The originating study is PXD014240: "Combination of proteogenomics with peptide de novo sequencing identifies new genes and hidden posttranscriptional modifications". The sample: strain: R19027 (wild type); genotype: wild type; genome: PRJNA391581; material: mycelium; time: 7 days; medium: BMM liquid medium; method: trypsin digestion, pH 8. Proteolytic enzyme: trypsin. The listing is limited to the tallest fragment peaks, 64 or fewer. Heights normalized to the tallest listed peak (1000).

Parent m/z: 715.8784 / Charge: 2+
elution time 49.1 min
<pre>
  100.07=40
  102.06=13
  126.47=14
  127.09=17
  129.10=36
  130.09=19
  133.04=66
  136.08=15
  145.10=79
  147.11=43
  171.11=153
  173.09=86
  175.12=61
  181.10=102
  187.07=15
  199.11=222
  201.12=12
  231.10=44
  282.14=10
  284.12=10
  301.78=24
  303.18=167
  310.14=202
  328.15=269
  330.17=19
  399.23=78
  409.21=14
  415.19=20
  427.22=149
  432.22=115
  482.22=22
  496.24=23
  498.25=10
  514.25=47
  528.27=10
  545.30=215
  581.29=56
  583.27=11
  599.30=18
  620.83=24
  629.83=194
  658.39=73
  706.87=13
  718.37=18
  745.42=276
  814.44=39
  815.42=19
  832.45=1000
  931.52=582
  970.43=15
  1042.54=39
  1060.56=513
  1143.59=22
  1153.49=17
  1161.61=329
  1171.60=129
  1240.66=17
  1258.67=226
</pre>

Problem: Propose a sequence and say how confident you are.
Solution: {"ATPTEVSSILEQR": "secure, 99%"}

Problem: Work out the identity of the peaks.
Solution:
175.12 → y1
303.18 → y2
432.22 → y3
545.30 → y4
658.39 → y5
745.42 → y6
832.45 → y7
931.52 → y8
1060.56 → y9
1161.61 → y10
1258.67 → y11
629.83 → y11^2+
173.09 → b2
599.30 → b6
814.44 → y7-H2O
815.42 → y7-NH3
1042.54 → y9-H2O
620.83 → y11-H2O^2+
482.22 → b5-H2O
581.29 → b6-H2O
145.10 → a2
706.87 → precursor-H2O^2+
171.11 → internal TP-CO
181.10 → internal TP-H2O
199.11 → internal TP
201.12 → internal SI
231.10 → internal TE
310.14 → internal PTE-H2O
328.15 → internal PTE
330.17 → internal TEV
427.22 → internal PTEV
514.25 → internal PTEVS
102.06 → immonium E

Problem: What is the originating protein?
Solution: ATP synthase subunit alpha (SMACR_05959, A0A8S8ZW40), residues 44 to 56.